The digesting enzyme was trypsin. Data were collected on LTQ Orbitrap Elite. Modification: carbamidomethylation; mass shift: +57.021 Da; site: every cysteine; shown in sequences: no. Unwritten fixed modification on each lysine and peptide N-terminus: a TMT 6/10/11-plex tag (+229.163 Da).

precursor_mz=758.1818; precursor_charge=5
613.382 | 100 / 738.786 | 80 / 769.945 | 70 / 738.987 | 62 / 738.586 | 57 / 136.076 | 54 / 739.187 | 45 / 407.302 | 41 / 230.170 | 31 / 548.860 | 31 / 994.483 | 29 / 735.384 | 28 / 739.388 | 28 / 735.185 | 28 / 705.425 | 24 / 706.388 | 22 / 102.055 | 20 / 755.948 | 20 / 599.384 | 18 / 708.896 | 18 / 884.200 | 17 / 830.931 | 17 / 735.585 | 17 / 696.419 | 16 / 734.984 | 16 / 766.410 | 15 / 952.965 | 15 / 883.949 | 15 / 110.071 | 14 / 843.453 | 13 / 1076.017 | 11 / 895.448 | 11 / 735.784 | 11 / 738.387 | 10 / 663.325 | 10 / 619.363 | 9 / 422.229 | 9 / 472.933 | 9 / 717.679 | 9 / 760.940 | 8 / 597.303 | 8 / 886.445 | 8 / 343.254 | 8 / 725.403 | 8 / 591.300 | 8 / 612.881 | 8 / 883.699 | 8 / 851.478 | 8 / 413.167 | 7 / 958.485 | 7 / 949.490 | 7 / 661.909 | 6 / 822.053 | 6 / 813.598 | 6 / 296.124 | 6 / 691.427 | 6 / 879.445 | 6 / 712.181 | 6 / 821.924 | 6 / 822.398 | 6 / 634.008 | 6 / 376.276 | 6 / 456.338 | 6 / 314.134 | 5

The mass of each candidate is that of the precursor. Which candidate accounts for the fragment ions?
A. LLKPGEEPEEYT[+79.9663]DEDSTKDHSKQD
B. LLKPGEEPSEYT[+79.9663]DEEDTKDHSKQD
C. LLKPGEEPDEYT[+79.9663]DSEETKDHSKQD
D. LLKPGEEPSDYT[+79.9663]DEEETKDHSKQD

Option B, LLKPGEEPSEYT[+79.9663]DEEDTKDHSKQD.

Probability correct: 90%
Not ruled out: LLKPGEEPSEY[+79.9663]TDEEDTKDHSKQD (prob. 5%)
Ions assigned (best match): 102.055 [immonium E], 110.071 [immonium H], 136.076 [immonium Y], 230.170 [intact tag], 296.124 [int(EPS-H2O)], 314.134 [int(EPS)], 343.254 [b1], 407.302 [b3(2+)], 413.167 [int(PGEE)], 422.229 [y5(2+)], 456.338 [b2], 472.933 [y8(3+)], 548.860 [b6(2+)], 597.303 [y11(3+)], 613.382 [b7(2+)], 619.363 [y3], 661.909 [b8(2+)], 696.419 [b9-H2O(2+)], 705.425 [b9(2+)], 706.388 [y4], 708.896 [y8(2+)], 738.586 [p-H3PO4(5+)], 738.786 [p-H3PO4(5+) M+1], 738.987 [p-H3PO4(5+) M+2], 739.187 [p-H3PO4(5+) M+3], 760.940 [b10-H2O(2+)], 766.410 [y9(2+)], 769.945 [b10(2+)], 813.598 [b3], 821.924 [y10-H2O(2+)], 830.931 [y10(2+)], 843.453 [y5], 851.478 [b11(2+)], 886.445 [y11-H2O(2+)], 895.448 [y11(2+)], 952.965 [y12(2+)], 958.485 [y6], 994.483 [y13-H3PO4(2+)], 1076.017 [y14-H3PO4(2+)]